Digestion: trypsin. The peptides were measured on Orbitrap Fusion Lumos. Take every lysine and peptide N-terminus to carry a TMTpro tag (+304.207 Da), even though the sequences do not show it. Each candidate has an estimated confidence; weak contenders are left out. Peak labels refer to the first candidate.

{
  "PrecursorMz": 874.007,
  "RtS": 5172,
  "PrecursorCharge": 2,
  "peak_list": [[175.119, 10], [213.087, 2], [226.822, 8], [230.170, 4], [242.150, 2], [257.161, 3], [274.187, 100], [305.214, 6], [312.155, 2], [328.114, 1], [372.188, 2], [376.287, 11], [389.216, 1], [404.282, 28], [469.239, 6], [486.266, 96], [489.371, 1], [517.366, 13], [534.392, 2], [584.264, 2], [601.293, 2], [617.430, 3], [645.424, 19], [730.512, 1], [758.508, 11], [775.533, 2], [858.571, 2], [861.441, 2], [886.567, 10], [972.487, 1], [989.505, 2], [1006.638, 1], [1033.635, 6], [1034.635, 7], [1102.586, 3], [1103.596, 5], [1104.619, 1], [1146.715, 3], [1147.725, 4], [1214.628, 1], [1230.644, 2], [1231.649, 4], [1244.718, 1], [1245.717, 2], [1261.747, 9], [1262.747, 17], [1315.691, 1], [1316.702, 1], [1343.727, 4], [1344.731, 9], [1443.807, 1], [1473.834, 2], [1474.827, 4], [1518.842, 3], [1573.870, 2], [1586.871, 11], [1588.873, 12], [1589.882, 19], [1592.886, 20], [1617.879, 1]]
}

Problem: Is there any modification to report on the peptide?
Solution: No, none.

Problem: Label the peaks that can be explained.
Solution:
* 175.119 = y1
* 213.087 = internal-DP
* 242.150 = internal-LQ
* 257.161 = y2-NH3
* 274.187 = y2
* 305.214 = tag ion
* 312.155 = internal-PDV
* 328.114 = internal-DPD
* 372.188 = y3-NH3
* 376.287 = a1
* 389.216 = y3
* 404.282 = b1
* 469.239 = y4-NH3
* 486.266 = y4
* 489.371 = a2
* 517.366 = b2
* 584.264 = y5-NH3
* 601.293 = y5
* 617.430 = a3
* 645.424 = b3
* 730.512 = a4
* 758.508 = b4
* 858.571 = a5
* 861.441 = y7
* 886.567 = b5
* 989.505 = y8
* 1033.635 = b6
* 1034.635 = b6 M+1
* 1102.586 = y9
* 1146.715 = b7
* 1147.725 = b7 M+1
* 1230.644 = y10
* 1244.718 = b8-NH3
* 1261.747 = b8
* 1343.727 = y11
* 1473.834 = b10

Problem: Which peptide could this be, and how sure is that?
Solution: VLQLQFIDPDVR (99%)